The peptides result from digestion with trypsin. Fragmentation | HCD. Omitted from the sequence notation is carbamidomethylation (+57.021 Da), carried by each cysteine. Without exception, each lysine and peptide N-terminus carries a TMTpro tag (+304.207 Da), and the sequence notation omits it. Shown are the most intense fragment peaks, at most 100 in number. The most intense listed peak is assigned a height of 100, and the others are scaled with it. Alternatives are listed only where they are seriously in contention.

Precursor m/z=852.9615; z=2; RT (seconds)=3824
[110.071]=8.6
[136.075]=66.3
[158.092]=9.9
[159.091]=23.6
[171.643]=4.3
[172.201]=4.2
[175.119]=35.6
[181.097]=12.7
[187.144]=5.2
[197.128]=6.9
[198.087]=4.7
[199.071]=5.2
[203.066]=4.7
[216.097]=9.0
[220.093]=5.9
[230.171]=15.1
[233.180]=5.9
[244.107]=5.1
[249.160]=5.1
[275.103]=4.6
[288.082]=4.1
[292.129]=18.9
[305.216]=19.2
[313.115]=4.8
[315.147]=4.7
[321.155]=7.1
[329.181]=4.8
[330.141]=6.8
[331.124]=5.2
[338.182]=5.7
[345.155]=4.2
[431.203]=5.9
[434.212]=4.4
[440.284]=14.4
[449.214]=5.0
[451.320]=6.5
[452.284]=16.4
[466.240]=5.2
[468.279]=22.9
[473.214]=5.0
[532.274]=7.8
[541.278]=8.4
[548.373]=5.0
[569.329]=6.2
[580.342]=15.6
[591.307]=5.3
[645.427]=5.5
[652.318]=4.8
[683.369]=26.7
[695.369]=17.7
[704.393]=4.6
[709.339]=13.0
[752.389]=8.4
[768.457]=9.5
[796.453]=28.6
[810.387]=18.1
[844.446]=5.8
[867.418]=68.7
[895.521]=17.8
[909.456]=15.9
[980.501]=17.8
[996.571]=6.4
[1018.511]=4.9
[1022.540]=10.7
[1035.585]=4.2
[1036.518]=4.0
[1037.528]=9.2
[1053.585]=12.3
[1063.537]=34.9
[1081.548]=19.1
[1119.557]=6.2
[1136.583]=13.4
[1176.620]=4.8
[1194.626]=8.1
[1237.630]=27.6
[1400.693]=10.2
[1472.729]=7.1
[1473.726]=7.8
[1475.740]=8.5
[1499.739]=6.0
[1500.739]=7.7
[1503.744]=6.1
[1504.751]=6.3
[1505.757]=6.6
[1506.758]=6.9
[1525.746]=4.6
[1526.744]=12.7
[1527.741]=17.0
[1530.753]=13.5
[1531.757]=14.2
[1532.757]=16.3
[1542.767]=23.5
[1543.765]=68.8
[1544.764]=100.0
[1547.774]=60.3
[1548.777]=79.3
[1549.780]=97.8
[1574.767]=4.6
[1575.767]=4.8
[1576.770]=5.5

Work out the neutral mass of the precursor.
The value is 1703.908 Da, the product of (m/z − 1.00728) and 2.

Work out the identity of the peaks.
136.08,immonium Y
158.09,y1-NH3
159.09,immonium W
175.12,y1
305.22,intact tag
321.16,y2-NH3
329.18,TNL internal
338.18,y2
345.16,TGW internal
440.28,a1
449.21,y3-NH3
466.24,y3
468.28,b1
473.21,TGWQ internal
569.33,b2
652.32,y4
683.37,b3
709.34,y5
768.46,a4
796.45,b4
810.39,y6
844.45,p-NH3++
895.52,b5
909.46,y7
996.57,b6
1022.54,y8
1035.59,b7-H2O
1053.59,b7
1119.56,y9-NH3
1136.58,y9
1237.63,y10

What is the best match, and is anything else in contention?
YTNLVTGWQYR, probability 90%

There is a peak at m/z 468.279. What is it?
mz=468.279; ion=b1; description=the first residue (Y), charge 1+